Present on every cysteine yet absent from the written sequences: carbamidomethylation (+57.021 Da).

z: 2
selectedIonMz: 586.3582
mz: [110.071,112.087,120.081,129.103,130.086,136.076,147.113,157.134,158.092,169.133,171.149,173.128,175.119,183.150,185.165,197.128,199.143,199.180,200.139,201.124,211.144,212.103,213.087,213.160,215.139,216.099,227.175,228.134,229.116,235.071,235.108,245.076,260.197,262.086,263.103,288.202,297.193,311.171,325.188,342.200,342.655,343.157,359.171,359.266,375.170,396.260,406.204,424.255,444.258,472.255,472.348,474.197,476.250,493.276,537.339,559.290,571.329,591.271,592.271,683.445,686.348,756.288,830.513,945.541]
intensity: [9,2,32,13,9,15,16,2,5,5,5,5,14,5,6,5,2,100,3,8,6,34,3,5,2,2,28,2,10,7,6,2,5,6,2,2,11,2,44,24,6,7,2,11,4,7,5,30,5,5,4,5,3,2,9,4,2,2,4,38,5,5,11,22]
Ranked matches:
  LLDFPNIVIK 99%
Mods: none
Chemical formula: C57H94N12O14
Mass error: +0.5 ppm
Share of listed intensity explained: 70%
Cleavages seen: 7 of 9
Precursor neutral mass: 1170.702 Da
Order not fixed by the main ion series: P5-N6
Ions assigned: 147.113 is y1, 260.197 is y2, 359.266 is y3, 472.348 is y4, 683.445 is y6, 830.513 is y7, 945.541 is y8, 227.175 is b2, 342.200 is b3, 129.103 is y1-H2O, 130.086 is y1-NH3, 199.180 is a2, 185.165 is IV-CO internal, 200.139 is NI-CO internal, 212.103 is PN internal, 213.160 is IV internal, 228.134 is NI internal, 235.108 is DF-CO internal, 263.103 is DF internal, 325.188 is PNI internal, 359.171 is FPN internal, 424.255 is PNIV internal, 472.255 is FPNI internal, 474.197 is DFPN internal, 537.339 is PNIVI internal, 120.081 is immonium F

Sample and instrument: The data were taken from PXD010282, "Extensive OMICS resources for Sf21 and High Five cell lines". The study covers Spodoptera frugiperda and Trichoplusia ni. Conditions of this sample: strain: Sf21; material: cells; extract: tryptic peptides, high pH reversed-phase prefractionated; method: MaxQuant Andromeda peak list, HCD FTMS. Peptides were generated by digestion with trypsin. Fragment m/z values are singly charged equivalents where a charge could be assigned, and as recorded otherwise.